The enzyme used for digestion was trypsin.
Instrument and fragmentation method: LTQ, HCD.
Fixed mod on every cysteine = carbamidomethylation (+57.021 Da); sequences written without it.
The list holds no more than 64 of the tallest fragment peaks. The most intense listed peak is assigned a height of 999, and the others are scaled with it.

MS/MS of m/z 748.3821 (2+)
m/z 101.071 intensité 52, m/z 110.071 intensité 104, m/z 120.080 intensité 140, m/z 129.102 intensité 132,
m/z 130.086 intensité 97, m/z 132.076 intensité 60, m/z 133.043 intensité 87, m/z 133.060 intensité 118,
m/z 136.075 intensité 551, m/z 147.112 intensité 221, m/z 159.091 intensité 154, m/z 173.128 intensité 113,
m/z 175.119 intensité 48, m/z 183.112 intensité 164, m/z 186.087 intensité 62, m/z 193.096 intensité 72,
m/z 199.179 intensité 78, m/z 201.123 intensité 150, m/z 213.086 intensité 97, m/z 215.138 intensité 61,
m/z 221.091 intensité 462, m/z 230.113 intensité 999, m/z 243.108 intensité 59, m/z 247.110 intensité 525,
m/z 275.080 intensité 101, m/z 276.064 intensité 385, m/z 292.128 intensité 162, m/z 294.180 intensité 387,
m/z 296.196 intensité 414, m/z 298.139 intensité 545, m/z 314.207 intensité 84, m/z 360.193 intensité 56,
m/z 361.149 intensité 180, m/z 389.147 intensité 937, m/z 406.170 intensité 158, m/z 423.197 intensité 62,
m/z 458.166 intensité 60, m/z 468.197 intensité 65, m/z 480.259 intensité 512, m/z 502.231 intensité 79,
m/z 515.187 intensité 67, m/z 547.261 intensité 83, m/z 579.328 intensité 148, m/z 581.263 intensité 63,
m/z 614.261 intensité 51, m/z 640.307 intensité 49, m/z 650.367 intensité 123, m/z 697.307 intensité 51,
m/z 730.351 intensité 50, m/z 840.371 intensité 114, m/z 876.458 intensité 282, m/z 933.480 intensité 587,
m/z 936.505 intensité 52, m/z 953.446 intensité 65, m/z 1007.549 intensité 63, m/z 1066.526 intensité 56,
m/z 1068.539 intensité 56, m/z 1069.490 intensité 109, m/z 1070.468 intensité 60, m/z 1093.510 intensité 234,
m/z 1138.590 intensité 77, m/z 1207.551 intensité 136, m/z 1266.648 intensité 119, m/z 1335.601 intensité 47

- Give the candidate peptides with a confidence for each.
  VTLLGDSIHAMQPN
Confidence: 0.99

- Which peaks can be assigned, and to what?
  {"y2+": 230.11, "b3-H2O+": 296.20, "b2-H2O+": 183.11, "b2+": 201.12, "b12+": 1266.65, "y1+": 133.06, "a2+": 173.13, "immonium H": 110.07, "y2-NH3+": 213.09, "b3+": 314.21, "b11+": 1138.59, "b10+": 1007.55, "immonium Q": 101.07, "b9+": 936.51, "y6+": 697.31}